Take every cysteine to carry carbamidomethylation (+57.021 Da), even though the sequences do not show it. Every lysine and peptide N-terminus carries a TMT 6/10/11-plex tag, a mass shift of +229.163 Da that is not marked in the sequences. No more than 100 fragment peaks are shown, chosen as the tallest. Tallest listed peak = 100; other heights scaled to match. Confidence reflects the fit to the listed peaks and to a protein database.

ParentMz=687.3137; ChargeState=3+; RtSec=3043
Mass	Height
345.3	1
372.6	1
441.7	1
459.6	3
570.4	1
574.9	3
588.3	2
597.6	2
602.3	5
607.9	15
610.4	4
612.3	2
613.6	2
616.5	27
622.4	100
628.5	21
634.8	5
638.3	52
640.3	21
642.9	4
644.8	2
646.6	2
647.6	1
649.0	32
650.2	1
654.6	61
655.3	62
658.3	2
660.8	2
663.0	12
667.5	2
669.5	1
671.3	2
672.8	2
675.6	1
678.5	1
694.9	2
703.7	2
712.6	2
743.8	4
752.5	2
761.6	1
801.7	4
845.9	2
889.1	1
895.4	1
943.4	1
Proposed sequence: KSST(+79.97)S(+79.97)FDDDAGRR [35%]; else KSS(+79.97)TS(+79.97)FDDDAGRR [30%]; else KSS(+79.97)T(+79.97)SFDDDAGRR [15%]; else KS(+79.97)STS(+79.97)FDDDAGRR [10%]
Source protein: Protein piccolo (Pclo, Q9QYX7) | Residues: 1549-1561 | Taxon: Mus musculus | Observed mass: 2058.919 Da
Labelled peaks (first sequence): 628.5: b(6)++; 644.8: y(11)-H3PO4++; 654.6: parent-H3PO4+++; 671.3: y(6)-H2O; 743.8: b(8)++; 801.7: b(9)++

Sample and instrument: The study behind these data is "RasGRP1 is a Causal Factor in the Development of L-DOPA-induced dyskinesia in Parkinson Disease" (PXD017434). Sample from Mus musculus. Striatum lysed in RIPA, acetone precipitated, reduced/alkylated, trypsin digested, TMT labelled and pooled; phosphopeptides enriched with Fe-NTA; nanoLC on PepMap C18 (240 min gradient), Orbitrap Fusion SPS-MS3. Experimental condition: material: striatum; treatment: L-DOPA; extract: phosphopeptide enrichment (Fe-NTA). enzyme=trypsin. The instrument in this experiment was Orbitrap Fusion; ions were fragmented by CID. MS2 resolution: low (0.5 m/z tolerance).